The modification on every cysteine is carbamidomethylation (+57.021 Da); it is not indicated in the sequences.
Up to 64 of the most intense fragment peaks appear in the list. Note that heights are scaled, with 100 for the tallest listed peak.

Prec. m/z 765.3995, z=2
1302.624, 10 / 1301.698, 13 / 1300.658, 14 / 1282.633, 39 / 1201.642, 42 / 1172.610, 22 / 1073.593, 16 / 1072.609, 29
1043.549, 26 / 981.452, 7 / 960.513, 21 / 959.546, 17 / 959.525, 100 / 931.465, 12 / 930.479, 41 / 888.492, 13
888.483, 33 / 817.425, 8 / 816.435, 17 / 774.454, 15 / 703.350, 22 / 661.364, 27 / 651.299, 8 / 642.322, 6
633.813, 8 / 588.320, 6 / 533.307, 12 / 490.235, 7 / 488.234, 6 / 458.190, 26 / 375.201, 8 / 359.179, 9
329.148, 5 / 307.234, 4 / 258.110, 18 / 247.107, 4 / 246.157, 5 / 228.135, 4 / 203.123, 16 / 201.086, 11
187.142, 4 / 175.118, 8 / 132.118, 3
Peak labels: y1 +R at 175.118, y2 +A at 246.157, y5 +SSL at 533.307, y6 +Q at 661.364, y7 +L at 774.454, y8 +N at 888.492, y9 +A at 959.525, y10 +I at 1072.609, y11 +E at 1201.642, b2 +AE at 201.086, b3 +Q at 329.148, b4 +E at 458.190, b6 +IA at 642.322, int(NL) at 228.135, int(EQ) at 258.110
Candidate sequences: {"AEQEIANLQSSLAR": 0.99}
Chemical formula: C63H108N20O24 | Monoisotopic mass: 1528.7845 Da | Explained intensity: 44% | Backbone bonds with an ion: 10 of 13 | From protein: LD07988p (Dmel\CG8578, Q9VXN3) | Position in protein: 315-328 | Order taken from the database: A1-E2, S10-L12

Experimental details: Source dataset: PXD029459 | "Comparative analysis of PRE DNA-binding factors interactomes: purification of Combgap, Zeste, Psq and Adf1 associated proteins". organism=Drosophila melanogaster. S2 nuclear extract immunoprecipitated with antibody-coupled protein A Sepharose, SDS elution, TCA precipitation, SDC reduction/alkylation, trypsin digestion, SDB-RPS StageTip cleanup; nanoLC C18 reverse phase, Orbitrap Fusion Lumos, DDA with HCD. Experimental condition: strain: S2 cells; material: nuclear extract; extract: immunoprecipitation eluate. Protease for the digest: trypsin. The instrument used was Orbitrap Fusion Lumos.